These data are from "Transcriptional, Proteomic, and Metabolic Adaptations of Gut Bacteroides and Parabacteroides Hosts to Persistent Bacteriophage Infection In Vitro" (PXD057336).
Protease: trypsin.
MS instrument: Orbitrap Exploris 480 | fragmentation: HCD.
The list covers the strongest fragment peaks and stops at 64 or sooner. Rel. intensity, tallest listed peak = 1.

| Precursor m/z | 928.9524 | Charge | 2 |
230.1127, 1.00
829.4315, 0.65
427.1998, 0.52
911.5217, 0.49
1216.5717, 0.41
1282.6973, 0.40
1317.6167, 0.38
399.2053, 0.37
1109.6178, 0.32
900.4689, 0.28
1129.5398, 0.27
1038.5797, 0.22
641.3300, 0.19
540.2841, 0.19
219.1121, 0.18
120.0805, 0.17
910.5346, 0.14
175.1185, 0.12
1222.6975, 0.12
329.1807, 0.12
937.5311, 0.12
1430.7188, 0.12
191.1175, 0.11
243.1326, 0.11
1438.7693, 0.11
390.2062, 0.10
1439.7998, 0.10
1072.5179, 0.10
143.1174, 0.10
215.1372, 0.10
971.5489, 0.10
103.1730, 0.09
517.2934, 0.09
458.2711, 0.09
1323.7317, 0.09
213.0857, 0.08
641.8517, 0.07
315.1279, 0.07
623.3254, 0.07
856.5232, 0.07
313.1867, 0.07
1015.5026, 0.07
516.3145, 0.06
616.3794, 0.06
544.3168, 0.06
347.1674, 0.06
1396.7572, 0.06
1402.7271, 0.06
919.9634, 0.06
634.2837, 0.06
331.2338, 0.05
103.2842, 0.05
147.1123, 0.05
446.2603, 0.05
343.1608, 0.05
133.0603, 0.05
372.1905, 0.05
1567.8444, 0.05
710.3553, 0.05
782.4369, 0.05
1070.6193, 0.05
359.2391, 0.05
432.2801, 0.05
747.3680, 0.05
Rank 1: C(pyrocam)IGILTSGGDAPGMNAAIR
Chance of being right: 0.70
Close rivals: none in contention
Matched peaks:
175.12 → y1
359.24 → y3
544.32 → y5
829.43 → y8
900.47 → y9
1015.50 → y10
1072.52 → y11
1129.54 → y12
1216.57 → y13
1317.62 → y14
427.20 → b4
540.28 → b5
641.33 → b6
623.33 → b6-H2O
710.36 → b7-H2O
399.21 → a4